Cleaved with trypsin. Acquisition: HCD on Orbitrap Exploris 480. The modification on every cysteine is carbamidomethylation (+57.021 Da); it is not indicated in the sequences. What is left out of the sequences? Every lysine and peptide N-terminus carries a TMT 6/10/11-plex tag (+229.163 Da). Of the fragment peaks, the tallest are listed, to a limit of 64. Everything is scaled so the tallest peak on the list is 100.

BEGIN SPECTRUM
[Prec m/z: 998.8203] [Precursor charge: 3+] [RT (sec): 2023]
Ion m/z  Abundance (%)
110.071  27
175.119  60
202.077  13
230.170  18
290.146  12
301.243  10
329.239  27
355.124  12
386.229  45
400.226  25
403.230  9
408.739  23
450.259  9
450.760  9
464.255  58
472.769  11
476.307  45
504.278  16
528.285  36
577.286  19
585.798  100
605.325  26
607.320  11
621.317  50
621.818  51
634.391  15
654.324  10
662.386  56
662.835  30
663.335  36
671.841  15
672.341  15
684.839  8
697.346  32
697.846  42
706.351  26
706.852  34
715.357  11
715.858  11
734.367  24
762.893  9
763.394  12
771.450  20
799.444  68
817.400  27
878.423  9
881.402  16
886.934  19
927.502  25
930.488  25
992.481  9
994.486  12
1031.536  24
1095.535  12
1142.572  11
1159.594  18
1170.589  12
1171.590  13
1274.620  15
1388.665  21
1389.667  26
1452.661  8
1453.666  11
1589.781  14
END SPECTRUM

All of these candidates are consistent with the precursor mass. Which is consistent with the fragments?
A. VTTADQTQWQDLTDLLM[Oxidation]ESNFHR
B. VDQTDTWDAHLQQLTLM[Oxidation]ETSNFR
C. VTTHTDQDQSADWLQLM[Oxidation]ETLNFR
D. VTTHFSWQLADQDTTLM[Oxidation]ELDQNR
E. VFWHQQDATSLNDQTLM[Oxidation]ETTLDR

Final answer: E, VFWHQQDATSLNDQTLM[Oxidation]ETTLDR. How many b and y ions does each candidate match? 2 for A, 2 for B, 2 for C, 2 for D and 23 for E.

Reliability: 99%
Assignments: {"b7^2": 585.798, "b4": 799.444, "y1": 175.119, "b5^2": 464.255, "b3": 662.386, "b8^2 isotope": 621.818, "b8^2": 621.317, "b2": 476.307, "b9-18^2 isotope": 663.335, "b6^2": 528.285, "b10-18^2 isotope": 706.852, "b9-18^2": 662.835, "y7-64": 817.400, "immonium H": 110.071, "b1": 329.239, "b10-18^2": 706.351, "y12-64 isotope": 1389.667, "y5": 605.325, "b5": 927.502, "y8-64": 930.488, "b4^2": 400.226, "y6": 734.367, "y9-64": 1031.536, "y12-64": 1388.665, "a4": 771.450, "b7-17^2": 577.286, "y10-64": 1159.594, "cleaved tag": 230.170, "y4": 504.278, "y7": 881.402, "a3": 634.391, "b9^2 isotope": 672.341, "y11-64": 1274.620, "b9^2": 671.841, "b7 isotope": 1171.590, "y8": 994.486, "b11-18^2 isotope": 763.394, "y9": 1095.535, "y2": 290.146, "b7": 1170.589, "y12 isotope": 1453.666, "b10^2 isotope": 715.858, "b10^2": 715.357, "a1": 301.243, "y3": 403.230, "b11-18^2": 762.893, "b15-17^2": 992.481, "y12": 1452.661}